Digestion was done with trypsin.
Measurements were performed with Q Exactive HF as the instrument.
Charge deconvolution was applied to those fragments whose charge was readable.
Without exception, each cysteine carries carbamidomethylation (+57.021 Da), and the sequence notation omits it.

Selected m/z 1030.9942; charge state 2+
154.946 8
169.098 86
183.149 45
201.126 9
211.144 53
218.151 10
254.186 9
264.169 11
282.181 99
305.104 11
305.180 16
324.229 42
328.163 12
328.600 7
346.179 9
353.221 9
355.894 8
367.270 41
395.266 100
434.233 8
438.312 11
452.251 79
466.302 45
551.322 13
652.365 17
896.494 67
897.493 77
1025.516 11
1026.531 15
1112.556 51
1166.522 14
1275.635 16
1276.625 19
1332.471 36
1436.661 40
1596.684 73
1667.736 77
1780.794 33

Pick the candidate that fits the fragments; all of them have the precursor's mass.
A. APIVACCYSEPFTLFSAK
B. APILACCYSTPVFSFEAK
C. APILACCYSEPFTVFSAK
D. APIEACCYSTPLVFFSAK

C.

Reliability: 0.99
Explained peaks: 218.15 = y2, 305.18 = y3, 452.25 = y4, 551.32 = y5, 652.37 = y6, 896.49 = y8, 1025.52 = y9, 1112.56 = y10, 1275.64 = y11, 169.10 = b2, 282.18 = b3, 395.27 = b4, 466.30 = b5, 201.13 = y2-NH3, 434.23 = y4-H2O, 264.17 = b3-H2O, 254.19 = a3, 367.27 = a4, 183.15 = int(PI-CO), 211.14 = int(PI), 324.23 = int(PIL), 346.18 = int(PFT)